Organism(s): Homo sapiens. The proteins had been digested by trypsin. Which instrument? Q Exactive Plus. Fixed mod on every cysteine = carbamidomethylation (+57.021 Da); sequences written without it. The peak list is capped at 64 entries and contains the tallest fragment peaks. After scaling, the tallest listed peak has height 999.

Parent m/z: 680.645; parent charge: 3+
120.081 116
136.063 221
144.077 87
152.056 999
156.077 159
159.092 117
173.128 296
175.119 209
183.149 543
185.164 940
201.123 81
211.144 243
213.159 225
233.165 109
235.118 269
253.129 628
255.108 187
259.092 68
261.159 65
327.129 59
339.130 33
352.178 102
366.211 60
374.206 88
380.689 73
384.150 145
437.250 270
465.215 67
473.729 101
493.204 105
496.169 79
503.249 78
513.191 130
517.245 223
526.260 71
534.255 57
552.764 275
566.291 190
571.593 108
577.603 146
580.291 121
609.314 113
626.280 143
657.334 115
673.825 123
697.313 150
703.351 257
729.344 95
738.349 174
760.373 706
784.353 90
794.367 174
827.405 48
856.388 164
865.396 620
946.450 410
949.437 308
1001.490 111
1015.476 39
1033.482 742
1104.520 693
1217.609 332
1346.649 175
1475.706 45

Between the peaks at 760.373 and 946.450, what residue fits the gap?
The distance between the peaks is 186.077, which fits the residue mass of tryptophan (W), 186.079.

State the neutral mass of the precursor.
Subtract 1.00728 from the m/z and multiply the result by 3: 2038.913 Da.

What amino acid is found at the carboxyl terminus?
Residue: arginine (R).

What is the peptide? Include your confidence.
LVGS[Phospho]QEELASWGHEYVR
ID confidence: almost certain, 99%

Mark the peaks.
[(159.092, "immonium W"), (175.119, "y1+"), (185.164, "a2+"), (213.159, "b2+"), (259.092, "int(EE)"), (352.178, "y5++"), (380.689, "y6++"), (437.250, "y3+"), (465.215, "y7-NH3++"), (473.729, "y7++"), (517.245, "y8++"), (552.764, "y9++"), (566.291, "y4+"), (673.825, "y11++"), (703.351, "y5+"), (729.344, "y12-H2O++"), (738.349, "y12++"), (760.373, "y6+"), (865.396, "y15-H3PO4++"), (946.450, "y7+"), (1015.476, "y8-H2O+"), (1033.482, "y8+"), (1104.520, "y9+"), (1217.609, "y10+"), (1346.649, "y11+")]

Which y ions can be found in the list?
y1, y3, y4, y5, y6, y7, y8, y9, y10, y11 and y12.

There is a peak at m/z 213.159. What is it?
That's b2+ at m/z 213.159, in other words the first 2 residues (LV), charge 1+.

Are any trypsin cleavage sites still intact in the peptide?
Missed sites: 0.